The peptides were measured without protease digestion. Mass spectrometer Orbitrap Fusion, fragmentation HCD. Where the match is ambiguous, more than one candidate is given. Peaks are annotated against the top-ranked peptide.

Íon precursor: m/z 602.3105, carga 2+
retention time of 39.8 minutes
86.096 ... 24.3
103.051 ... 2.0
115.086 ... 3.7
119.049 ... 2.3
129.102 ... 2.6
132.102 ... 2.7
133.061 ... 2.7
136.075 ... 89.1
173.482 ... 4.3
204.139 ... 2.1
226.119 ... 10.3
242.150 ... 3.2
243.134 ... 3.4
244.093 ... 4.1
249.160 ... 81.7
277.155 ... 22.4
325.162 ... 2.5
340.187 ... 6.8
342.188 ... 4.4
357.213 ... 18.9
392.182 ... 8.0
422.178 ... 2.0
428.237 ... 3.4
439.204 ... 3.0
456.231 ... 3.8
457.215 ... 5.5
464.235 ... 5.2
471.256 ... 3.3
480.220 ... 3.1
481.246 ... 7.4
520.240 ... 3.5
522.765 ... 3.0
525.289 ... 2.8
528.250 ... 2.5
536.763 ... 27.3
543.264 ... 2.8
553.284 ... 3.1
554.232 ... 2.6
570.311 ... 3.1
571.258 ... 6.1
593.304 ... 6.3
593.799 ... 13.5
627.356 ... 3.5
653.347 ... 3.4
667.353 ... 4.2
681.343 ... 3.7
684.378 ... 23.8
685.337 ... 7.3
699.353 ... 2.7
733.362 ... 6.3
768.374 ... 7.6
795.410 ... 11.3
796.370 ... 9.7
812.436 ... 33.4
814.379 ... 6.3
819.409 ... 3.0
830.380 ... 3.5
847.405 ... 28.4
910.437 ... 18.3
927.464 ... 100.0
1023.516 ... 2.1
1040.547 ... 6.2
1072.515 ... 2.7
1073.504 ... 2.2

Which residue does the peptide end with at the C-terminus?
Leucine or isoleucine, L/I.

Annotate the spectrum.
86.096  L/I immonium
132.102  y1
136.075  Y immonium
226.119  internal PQ
242.150  y2-18
243.134  y2-17
244.093  internal DQ
249.160  a2
277.155  b2
340.187  y3-17
342.188  internal QGR
357.213  y3
392.182  b3
456.231  internal QGRN
457.215  internal DQGR
464.235  y8(2+)
471.256  y4
520.240  b4
528.250  b9-17(2+)
536.763  b9(2+)
593.304  prec-18(2+)
593.799  prec-17(2+)
627.356  y5
667.353  y6-17
684.378  y6
733.362  b6
795.410  y7-17
812.436  y7
819.409  a7
830.380  b7-17
847.405  b7
910.437  y8-17
927.464  y8
1023.516  y9-17
1040.547  y9
1072.515  b9

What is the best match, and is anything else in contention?
#1 YIDQGRNPQL	99%

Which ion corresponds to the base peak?
The peak at m/z 927.464 is the ion y8, which here means the last 8 residues (DQGRNPQL), charge 1+.

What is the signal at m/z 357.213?
m/z 357.213 represents y3, namely the last 3 residues (PQL), charge 1+.

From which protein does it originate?
Mediator of RNA polymerase II transcription subunit 10 (MED10, Q9BTT4), residues 70 to 79.